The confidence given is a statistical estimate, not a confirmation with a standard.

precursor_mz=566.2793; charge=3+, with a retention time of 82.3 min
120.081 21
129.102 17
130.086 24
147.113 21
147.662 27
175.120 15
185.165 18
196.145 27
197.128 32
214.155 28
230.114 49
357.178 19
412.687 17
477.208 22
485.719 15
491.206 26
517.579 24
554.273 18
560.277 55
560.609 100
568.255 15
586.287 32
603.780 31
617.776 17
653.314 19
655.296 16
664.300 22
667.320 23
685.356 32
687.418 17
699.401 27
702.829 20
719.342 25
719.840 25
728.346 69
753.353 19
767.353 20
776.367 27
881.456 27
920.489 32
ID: no confident match
Observed mass: 1695.816 Da

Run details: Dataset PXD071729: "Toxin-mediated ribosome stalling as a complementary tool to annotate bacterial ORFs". Sample species: Mycobacterium tuberculosis H37Rv. Cleavage enzyme: trypsin. Instrument for these spectra: Orbitrap Eclipse.